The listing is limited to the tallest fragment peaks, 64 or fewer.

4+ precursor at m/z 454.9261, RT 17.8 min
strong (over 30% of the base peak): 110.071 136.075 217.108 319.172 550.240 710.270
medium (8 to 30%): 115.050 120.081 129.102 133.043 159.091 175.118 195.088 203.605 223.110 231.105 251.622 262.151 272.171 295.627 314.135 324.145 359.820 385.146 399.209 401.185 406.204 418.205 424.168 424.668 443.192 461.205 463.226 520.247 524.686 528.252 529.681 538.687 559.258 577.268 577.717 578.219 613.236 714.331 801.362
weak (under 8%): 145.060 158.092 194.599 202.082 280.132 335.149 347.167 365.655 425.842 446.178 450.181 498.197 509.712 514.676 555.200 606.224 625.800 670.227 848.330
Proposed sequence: AGHC(+57.02)EDEGC(+57.02)SWEHSR
Estimated confidence: 99%
PTMs: carbamidomethylation on C4 and carbamidomethylation on C9; Formula: C71H101N25O28S2; Error: +3.5 ppm; Backbone bonds with an ion: 9 of 14; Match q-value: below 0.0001; Source protein: Integral membrane protein GPR137 (GPR137, Q96N19)
Marked peaks: 110.071 is immonium H; 133.043 is immonium C(cam); 158.092 is y1-17; 159.091 is immonium W; 175.118 is y1; 262.151 is y2; 399.209 is y3; 401.185 is y6^2; 509.712 is y8^2; 528.252 is y4; 555.200 is b5; 670.227 is b6; 714.331 is y5; 801.362 is y6

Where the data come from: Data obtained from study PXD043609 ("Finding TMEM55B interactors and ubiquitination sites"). The sample was sourced from Homo sapiens. Sample details: strain: U2OS; material: cells; genotype: overexpression of TMEM55B-GFP; extract: GFP immunoprecipitation, gel bands. enzyme=trypsin. Acquired on Orbitrap Fusion Lumos with HCD.